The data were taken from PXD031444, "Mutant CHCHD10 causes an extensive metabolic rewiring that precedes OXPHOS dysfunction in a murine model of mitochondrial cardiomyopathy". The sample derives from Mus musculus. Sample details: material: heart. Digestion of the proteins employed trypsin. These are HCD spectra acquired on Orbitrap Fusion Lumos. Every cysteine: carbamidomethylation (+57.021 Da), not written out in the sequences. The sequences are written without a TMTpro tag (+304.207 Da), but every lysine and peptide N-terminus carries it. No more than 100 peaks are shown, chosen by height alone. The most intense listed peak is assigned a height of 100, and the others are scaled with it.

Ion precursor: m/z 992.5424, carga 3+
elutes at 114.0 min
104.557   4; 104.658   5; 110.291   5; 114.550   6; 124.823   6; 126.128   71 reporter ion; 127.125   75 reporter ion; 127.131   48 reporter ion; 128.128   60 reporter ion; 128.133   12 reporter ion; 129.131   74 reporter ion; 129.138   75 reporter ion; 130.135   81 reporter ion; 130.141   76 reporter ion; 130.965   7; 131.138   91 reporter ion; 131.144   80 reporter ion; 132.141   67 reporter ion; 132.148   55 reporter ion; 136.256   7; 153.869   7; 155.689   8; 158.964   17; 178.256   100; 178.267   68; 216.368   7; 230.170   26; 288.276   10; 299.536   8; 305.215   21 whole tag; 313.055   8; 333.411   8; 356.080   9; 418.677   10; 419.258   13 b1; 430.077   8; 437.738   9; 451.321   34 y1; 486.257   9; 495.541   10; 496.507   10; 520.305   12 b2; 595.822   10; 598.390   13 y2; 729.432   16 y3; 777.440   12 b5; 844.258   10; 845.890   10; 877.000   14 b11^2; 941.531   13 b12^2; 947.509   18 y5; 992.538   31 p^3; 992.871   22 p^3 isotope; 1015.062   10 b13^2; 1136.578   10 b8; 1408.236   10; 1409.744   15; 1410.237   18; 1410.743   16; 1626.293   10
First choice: NTTGVTEEALKEFSMMFK
Certainty: 0.99
Modified residues: only the fixed ones | Calculated mass: 2974.5966 Da | Matched intensity: 70% | Backbone bonds with an ion: 10 of 17 | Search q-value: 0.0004 | Organism: Mus musculus | Precursor neutral mass: 2974.605 Da